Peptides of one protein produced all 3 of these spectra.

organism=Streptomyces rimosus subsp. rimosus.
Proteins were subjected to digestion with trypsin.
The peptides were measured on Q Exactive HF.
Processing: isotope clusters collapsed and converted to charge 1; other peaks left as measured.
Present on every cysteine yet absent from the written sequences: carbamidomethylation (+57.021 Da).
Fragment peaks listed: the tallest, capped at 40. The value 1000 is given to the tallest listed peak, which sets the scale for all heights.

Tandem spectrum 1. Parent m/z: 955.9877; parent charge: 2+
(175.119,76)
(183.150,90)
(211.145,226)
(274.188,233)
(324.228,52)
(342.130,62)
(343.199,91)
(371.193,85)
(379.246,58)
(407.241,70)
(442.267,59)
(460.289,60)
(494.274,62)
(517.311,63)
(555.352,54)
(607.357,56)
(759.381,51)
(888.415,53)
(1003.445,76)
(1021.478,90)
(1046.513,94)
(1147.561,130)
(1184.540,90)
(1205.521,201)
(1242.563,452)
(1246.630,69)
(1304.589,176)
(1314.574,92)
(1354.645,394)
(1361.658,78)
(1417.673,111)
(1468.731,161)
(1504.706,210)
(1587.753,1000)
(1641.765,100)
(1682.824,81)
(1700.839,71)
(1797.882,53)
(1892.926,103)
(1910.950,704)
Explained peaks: y14 (1587.753) | y2 (274.188) | b2 (211.145) | y10 (1147.561) | y9 (1046.513) | internal VDK (343.199) | a2 (183.150) | y15-H2O (1682.824) | y12 (1361.658) | y1 (175.119) | y15 (1700.839) | y11 (1246.630) | y4 (517.311) | internal PED (342.130) | y16 (1797.882) | b3 (324.228)
Peptide call: LPIPEDVTGEEVDKDVR
Conf.: 99%
Other contenders: nothing close

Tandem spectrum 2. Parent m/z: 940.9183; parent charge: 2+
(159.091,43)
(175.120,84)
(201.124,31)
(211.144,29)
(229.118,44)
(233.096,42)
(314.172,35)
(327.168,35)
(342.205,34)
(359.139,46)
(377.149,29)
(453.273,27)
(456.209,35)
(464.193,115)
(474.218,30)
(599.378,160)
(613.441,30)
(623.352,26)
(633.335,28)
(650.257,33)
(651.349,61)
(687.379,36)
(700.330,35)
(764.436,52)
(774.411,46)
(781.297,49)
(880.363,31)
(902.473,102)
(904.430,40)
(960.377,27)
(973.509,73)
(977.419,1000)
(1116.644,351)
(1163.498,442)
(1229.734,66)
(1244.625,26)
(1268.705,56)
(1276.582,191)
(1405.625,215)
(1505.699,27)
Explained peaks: y8 (977.419) | y9 (1163.498) | y11 (1405.625) | y10 (1276.582) | y3 (464.193) | y1 (175.120) | y6 (781.297) | b4-H2O (359.139) | internal VE (229.118) | W immonium (159.091) | b2 (233.096) | b8 (904.430) | b7-H2O (700.330) | internal VEL (342.205) | y5 (650.257) | y7 (880.363) | internal VE-CO (201.124) | b4 (377.149)
Peptide call: MTGSVELWPVMADCER
Conf.: 99%
Other contenders: nothing close

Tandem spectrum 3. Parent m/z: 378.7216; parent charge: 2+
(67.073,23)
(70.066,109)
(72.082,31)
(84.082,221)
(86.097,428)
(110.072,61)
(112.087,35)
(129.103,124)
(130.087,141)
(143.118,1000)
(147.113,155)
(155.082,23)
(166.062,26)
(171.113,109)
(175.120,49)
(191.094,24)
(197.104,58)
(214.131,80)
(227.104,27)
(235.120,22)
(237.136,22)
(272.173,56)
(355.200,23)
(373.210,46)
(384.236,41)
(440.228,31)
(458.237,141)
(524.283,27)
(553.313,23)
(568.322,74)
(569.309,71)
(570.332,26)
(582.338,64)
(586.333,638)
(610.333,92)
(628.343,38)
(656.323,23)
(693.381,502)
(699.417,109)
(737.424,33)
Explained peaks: a2 (143.118) | y5 (586.333) | L/I immonium (86.097) | K-NH3 immonium (84.082) | y1 (147.113) | y1-NH3 (130.087) | y1-H2O (129.103) | P immonium (70.066) | b2 (171.113) | y6 (699.417) | b6 (610.333) | internal GR (214.131) | y5-H2O (568.322) | y5-NH3 (569.309) | a6 (582.338) | y3 (373.210) | b4 (384.236) | R-NH3 immonium (112.087) | internal GRPE (440.228) | internal PE (227.104) | y3-H2O (355.200)
Peptide call: GLGRPEK
Conf.: 95%
Other contenders: nothing close

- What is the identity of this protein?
  Tetratricopeptide repeat protein (SRIMR7_32180, A0ABY3Z947).

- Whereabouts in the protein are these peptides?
  LPIPEDVTGEEVDKDVR (416-432), MTGSVELWPVMADCER (508-523), GLGRPEK (524-530).

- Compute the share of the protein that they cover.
  40 of the 700 residues, or 6%.